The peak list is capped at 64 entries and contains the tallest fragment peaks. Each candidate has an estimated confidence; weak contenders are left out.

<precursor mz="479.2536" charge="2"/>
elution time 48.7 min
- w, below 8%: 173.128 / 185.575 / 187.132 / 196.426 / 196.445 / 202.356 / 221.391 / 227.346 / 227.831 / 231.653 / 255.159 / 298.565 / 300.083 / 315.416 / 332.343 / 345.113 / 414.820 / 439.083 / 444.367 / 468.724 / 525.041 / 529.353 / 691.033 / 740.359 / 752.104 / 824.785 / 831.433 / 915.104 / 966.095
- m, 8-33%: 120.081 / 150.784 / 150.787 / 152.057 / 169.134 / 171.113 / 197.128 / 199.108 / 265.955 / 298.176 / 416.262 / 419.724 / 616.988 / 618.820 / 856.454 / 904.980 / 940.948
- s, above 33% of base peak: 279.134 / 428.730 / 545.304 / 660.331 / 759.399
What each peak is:
ion	m/z
y4	416.262
y5 +E	545.304
y6 +D	660.331
y7 +V	759.399
y8 +P	856.454
y8++	428.730
b2 +TP	199.108
b3 +V	298.176
y8-H2O++	419.724
a2	171.113
int(PV-CO)	169.134
int(PV)	197.128
Leading candidate: TPVDEALGR [99%]
Mods: none; Explained intensity: 53%; Bond coverage: 5 of 8; Source protein: Uncharacterized protein (CHLRE_12g484500v5, A0A2K3D1P6); Species: Chlamydomonas reinhardtii; Order not shown by the fragments: A6-R9

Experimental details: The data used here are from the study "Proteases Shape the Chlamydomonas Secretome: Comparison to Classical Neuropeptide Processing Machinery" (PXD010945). The sample was obtained from Chlamydomonas reinhardtii. The sample: material: soluble secretome of mating gametes; extract: SDS-PAGE gel slice, tryptic digest. The peptides result from digestion with trypsin. What were the spectra measured on? Orbitrap Fusion.